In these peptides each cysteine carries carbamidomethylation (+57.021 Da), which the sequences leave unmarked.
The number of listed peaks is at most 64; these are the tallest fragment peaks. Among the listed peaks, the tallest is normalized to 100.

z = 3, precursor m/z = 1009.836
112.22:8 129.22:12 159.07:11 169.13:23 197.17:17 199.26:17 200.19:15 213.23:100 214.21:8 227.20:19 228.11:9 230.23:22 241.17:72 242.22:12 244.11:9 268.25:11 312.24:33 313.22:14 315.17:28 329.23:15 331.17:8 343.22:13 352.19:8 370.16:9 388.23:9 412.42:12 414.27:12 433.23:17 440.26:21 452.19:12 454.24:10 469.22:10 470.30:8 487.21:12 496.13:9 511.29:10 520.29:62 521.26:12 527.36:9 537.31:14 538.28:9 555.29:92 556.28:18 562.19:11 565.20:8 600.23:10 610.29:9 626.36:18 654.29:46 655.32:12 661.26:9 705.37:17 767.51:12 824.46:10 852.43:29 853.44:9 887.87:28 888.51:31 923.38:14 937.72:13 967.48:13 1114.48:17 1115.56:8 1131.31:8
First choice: [+26.0157]-TLAQDVLGTTQVPYGDEVFDFGKPFEK
Chance of being right: 90%
Modifications: an acetaldehyde adduct on the N-terminus | Monoisotopic mass: 3026.4913 Da | Intensity explained: 56% | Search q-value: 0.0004 | Precursor neutral mass: 3026.486 Da | Residues the ladder does not order: T1-L2, T9-Q11, P13-V18, G22-K23, P24-K27
Peaks accounted for:
112.22 8 unknown
129.22 12 unknown
159.07 11 unknown
169.13 23 unknown
197.17 17 unknown
199.26 17 unknown
200.19 15 unknown
213.23 100 a(2)
214.21 8 unknown
227.20 19 unknown
228.11 9 unknown
230.23 22 unknown
241.17 72 b(2)
242.22 12 unknown
244.11 9 unknown
268.25 11 unknown
312.24 33 b(3)
313.22 14 unknown
315.17 28 unknown
329.23 15 unknown
331.17 8 unknown
343.22 13 unknown
352.19 8 unknown
370.16 9 unknown
388.23 9 unknown
412.42 12 unknown
414.27 12 unknown
433.23 17 unknown
440.26 21 b(4)
452.19 12 unknown
454.24 10 unknown
469.22 10 unknown
470.30 8 unknown
487.21 12 unknown
496.13 9 unknown
511.29 10 unknown
520.29 62 y(4)
521.26 12 y(4) M+1
527.36 9 unknown
537.31 14 b(5)-H2O
538.28 9 unknown
555.29 92 b(5)
556.28 18 b(5) M+1
562.19 11 unknown
565.20 8 unknown
600.23 10 unknown
610.29 9 unknown
626.36 18 a(6)
654.29 46 b(6)
655.32 12 b(6) M+1
661.26 9 unknown
705.37 17 y(6)
767.51 12 b(7)
824.46 10 b(8)
852.43 29 y(7)
853.44 9 y(7) M+1
887.87 28 y(15) 2+
888.51 31 unknown
923.38 14 unknown
937.72 13 y(16) 2+
967.48 13 y(8)
1114.48 17 y(9)
1115.56 8 y(9) M+1
1131.31 8 y(20) 2+

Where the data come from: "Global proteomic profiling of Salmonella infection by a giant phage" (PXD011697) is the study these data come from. The sample: organism: Salmonella enterica serovar Typhimurium; material: cells; medium: M9CA medium with glucose. Proteins were proteolysed with trypsin. Note that the instrument was Orbitrap Fusion Lumos. The fragment scans are low resolution (about ±0.5 m/z).